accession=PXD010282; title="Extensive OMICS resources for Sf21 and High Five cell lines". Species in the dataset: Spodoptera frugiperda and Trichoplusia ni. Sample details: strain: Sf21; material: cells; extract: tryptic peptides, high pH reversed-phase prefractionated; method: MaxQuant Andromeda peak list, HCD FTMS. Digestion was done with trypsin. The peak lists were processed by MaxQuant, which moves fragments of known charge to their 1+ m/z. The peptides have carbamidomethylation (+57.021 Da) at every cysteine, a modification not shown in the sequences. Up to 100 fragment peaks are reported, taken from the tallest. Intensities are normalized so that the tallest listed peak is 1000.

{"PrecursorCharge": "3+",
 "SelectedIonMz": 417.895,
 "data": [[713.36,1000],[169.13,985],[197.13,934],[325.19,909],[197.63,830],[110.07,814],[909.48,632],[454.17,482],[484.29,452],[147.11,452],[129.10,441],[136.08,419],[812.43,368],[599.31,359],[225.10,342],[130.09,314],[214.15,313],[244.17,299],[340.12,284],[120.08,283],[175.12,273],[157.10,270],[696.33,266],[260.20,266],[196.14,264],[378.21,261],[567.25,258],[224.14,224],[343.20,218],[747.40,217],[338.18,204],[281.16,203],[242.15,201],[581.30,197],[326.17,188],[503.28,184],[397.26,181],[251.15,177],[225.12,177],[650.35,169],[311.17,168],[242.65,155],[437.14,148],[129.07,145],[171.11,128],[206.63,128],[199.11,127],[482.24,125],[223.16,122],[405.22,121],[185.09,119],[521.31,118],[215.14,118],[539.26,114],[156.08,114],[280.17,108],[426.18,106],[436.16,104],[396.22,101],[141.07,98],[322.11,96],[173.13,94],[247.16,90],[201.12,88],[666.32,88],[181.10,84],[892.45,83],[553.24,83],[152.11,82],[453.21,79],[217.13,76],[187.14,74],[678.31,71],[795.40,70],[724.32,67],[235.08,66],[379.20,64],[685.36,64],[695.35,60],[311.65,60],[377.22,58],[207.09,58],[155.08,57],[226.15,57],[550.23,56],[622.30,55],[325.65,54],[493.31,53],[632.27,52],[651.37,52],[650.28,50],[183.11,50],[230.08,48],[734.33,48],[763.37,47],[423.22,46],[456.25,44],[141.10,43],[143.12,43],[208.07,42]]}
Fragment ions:
mz,ion
147.11,y1
260.20,y2
397.26,y3
484.29,y4
242.65,y4 2+
599.31,y5
713.36,y6
812.43,y7
909.48,y8
242.15,b2
343.20,b3
129.10,y1-H2O
130.09,y1-NH3
581.30,y5-H2O
695.35,y6-H2O
696.33,y6-NH3
795.40,y7-NH3
892.45,y8-NH3
224.14,b2-H2O
225.12,b2-NH3
325.19,b3-H2O
326.17,b3-NH3
423.22,b4-NH3
521.31,b5-H2O
214.15,a2
322.11,internal-DSH-H2O
338.18,internal-SHI
340.12,internal-DSH
453.21,internal-DSHI
454.17,internal-NDSH
110.07,immonium H
Leading candidate: QLTPVNDSHIK (confidence 99%)
Modified residues: none | Chemical formula: C54H90N16O18 | Explained intensity: 47% | Bonds covered: 9 of 10 | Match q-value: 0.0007 | Order not shown by the fragments: Q1-L2